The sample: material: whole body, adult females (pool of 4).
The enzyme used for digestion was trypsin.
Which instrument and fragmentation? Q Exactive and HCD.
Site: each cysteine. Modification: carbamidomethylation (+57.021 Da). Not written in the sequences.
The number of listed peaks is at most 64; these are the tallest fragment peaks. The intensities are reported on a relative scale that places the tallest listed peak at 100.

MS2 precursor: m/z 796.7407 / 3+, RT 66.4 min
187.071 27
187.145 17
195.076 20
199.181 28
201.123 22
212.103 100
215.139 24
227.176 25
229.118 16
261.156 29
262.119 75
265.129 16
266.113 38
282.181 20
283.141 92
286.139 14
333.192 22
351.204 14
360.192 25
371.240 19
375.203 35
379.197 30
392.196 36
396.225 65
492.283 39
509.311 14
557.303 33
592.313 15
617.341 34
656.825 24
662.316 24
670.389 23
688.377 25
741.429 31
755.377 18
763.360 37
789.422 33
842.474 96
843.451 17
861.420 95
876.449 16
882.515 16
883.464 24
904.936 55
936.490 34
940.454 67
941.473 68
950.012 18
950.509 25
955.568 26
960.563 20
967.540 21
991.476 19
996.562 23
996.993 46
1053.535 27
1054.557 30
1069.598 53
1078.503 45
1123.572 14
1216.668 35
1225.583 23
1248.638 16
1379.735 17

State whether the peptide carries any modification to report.
No, none.

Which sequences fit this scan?
NPALIASPNFDGHISVYSIMGGK (confidence 99%)

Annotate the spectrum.
y3 261.156
y4 392.196
y6 592.313
y7 755.377
y9 941.473
y10 1054.557
y12 1248.638
y16^2+ 861.420
y17^2+ 904.936
y18^2+ 940.454
y19^2+ 996.993
y20^2+ 1053.535
b2 212.103
b3 283.141
b4 396.225
b5 509.311
b2-NH3 195.076
b3-H2O 265.129
b3-NH3 266.113
b4-NH3 379.197
b5-NH3 492.283
int LI-CO 199.181
int IS 201.123
int LI 227.176
int NF 262.119
int PAL 282.181
Further peaks fit a co-eluting peptide: LTYFNITALGEPVR, 2+, precursor 797.44. Ions: b2 215.139, y3 371.240, y5 557.303, y6 670.389, y7 741.429, y8 842.474, y10 1069.598, y11 1216.668, y12 1379.735